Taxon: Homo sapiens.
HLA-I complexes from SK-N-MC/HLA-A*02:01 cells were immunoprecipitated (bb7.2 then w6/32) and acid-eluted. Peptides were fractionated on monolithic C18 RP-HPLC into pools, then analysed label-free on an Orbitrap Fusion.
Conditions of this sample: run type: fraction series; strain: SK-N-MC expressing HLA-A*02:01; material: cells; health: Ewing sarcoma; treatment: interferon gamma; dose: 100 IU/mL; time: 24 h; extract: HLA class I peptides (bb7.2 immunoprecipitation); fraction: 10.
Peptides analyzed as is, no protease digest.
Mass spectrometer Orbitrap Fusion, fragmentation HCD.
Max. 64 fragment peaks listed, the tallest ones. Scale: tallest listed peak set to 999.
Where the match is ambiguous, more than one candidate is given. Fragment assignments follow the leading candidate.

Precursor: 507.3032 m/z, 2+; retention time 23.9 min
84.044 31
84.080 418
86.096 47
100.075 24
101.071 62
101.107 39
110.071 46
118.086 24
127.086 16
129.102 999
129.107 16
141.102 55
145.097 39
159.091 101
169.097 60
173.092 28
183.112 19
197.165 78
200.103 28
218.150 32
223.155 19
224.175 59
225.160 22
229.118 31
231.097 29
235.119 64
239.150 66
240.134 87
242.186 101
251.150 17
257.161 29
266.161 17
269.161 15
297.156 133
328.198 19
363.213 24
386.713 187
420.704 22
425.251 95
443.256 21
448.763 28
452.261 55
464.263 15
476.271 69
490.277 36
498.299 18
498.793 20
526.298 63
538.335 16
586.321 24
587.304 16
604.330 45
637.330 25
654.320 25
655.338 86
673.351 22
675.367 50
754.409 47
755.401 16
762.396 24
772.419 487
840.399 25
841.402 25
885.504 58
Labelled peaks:
ion	m/z
y1+	118.09
y4+	476.27
y5+	604.33
y6+	675.37
y7+	772.42
y7++	386.71
y8+	885.50
y8++	443.26
b2+	242.19
b5+	538.34
b8++	448.76
y1-H2O+	100.08
y2-H2O+	229.12
y5-H2O+	586.32
y5-NH3+	587.30
y7-H2O+	754.41
b2-H2O+	224.18
b2-NH3+	225.16
a1+	101.11
p-H2O++	498.30
p-NH3++	498.79
internal-PAQ	297.16
internal-AQK	328.20
internal-PAQK	425.25
internal-PAQKT	526.30
internal-PAQKTE	655.34
immonium E-H2O	84.04
immonium K-NH3	84.08
immonium L/I	86.10
immonium Q	101.07
ID: KLPAQKTEV
How sure: 0.99
Modified residues: none
Bond coverage: 6 of 8
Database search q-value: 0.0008
Protein's organism: Homo sapiens